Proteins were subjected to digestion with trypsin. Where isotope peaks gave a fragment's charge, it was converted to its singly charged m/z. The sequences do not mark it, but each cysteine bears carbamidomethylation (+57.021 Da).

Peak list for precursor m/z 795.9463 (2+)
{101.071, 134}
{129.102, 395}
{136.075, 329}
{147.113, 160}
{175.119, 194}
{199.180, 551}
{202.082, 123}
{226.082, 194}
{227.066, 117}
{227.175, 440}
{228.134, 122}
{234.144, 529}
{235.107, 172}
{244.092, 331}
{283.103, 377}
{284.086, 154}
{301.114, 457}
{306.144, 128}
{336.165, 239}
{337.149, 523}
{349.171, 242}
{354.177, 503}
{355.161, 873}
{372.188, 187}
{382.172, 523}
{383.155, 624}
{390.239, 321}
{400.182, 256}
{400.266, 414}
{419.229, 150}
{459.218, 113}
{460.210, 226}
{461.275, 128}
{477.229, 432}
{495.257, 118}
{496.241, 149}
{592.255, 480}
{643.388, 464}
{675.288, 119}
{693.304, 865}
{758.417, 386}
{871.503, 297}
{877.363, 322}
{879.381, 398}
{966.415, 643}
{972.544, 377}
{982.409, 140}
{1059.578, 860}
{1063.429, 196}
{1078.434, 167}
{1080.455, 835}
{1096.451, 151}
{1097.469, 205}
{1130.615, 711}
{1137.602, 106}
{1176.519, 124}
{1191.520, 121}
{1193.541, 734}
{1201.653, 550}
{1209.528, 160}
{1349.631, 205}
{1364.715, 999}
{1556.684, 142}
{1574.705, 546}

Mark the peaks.
175.119 → y(1) +R
400.266 → y(3) +PK
643.388 → y(6) +SGV
758.417 → y(7) +D
871.503 → y(8) +L
972.544 → y(9) +T
1059.578 → y(10) +S
1130.615 → y(11) +A
1201.653 → y(12) +A
1364.715 → y(13) +Y
227.175 → b(2) +LI
390.239 → b(3) +Y
461.275 → b(4) +A
199.180 → a(2)
306.144 → internal YAA
419.229 → internal IYAA
136.075 → imm(Y)

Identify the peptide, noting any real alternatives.
LIYAASTLDSGVPKR, probability 99%

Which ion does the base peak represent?
m/z 1364.715 is due to y(13), that is, the last 13 residues (YAASTLDSGVPKR), charge 1+.